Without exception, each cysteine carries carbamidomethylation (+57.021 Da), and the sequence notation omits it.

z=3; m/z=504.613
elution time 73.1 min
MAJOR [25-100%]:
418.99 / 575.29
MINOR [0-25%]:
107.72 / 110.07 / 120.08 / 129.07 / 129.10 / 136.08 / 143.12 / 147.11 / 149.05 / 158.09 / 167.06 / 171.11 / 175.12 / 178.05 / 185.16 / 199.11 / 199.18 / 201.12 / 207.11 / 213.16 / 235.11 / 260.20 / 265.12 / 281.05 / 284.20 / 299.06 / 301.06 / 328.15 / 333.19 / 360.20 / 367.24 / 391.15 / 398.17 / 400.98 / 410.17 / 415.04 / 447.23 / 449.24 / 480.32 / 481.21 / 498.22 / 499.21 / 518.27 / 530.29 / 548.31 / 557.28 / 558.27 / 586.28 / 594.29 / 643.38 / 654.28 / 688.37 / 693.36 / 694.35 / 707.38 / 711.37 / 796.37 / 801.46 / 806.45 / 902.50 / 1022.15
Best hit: LVAYYTLIGASGQR, secure
Molecular formula: C69H110N18O20
Share of listed intensity explained: 65%
Backbone bonds with an ion: 10 of 13
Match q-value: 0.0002
Protein: Complement C3 (C3, P01024)
Taxon: Homo sapiens
Measured neutral mass: 1510.817 Da
Annotated peaks: 175.12 = y1 | 360.20 = y3 | 447.23 = y4 | 518.27 = y5 | 575.29 = y6 | 688.37 = y7 | 801.46 = y8 | 902.50 = y9 | 213.16 = b2 | 284.20 = b3 | 711.37 = b6 | 158.09 = y1-NH3 | 557.28 = y6-H2O | 558.27 = y6-NH3 | 693.36 = b6-H2O | 806.45 = b7-H2O | 185.16 = a2 | 129.07 = int GA | 143.12 = int VA-CO | 171.11 = int VA | 207.11 = int AY-CO | 235.11 = int AY | 265.12 = int YT | 398.17 = int AYY | 499.21 = int AYYT | 136.08 = imm. Y

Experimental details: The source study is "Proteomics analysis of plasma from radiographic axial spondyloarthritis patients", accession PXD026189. The sample analysed here came from Homo sapiens. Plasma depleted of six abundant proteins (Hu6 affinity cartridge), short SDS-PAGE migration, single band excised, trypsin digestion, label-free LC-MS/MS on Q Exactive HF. The sample: material: depleted plasma; time: baseline; treatment: none (pre-treatment); clinical group: axial spondyloarthritis, responder. Protease: trypsin. The mass spectrometer used for acquisition was Q Exactive HF.